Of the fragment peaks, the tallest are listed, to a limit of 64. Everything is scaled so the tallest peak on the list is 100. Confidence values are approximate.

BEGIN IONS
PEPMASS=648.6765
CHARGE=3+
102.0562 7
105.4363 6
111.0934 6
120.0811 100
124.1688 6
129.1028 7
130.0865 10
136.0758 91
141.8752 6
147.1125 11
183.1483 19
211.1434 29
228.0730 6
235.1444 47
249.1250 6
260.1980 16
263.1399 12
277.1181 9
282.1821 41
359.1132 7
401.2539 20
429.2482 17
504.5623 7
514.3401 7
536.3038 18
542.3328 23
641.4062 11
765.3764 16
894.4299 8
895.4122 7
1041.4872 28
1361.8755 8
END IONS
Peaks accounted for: 147.1125 y(1) +K | 260.1980 y(2) +L | 536.3038 y(4) +FE | 765.3764 y(6) +ND | 894.4299 y(7) +E | 1041.4872 y(8) +F | 263.1399 b(2) +VY | 129.1028 y(1)-H2O | 130.0865 y(1)-NH3 | 235.1444 a(2) | 183.1483 int. PL-CO | 211.1434 int. PL | 249.1250 int. FE-CO | 277.1181 int. FE | 282.1821 int. PLA | 429.2482 int. PLAF | 542.3328 int. PLAFL | 102.0562 E immonium | 120.0811 F immonium | 136.0758 Y immonium
Call: VYPLAFLVFENDFELK
Confidence: 0.90
Modified residues: none
Elemental formula: C96H138N18O25
Precursor error: -0.2 ppm
Cleavages seen: 7 of 15
Taxon: Bacillus subtilis

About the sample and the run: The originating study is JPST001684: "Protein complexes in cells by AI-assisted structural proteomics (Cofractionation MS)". Organism(s): Bacillus subtilis subsp. subtilis str. 168. The digest was prepared with trypsin. Data were collected on Q Exactive.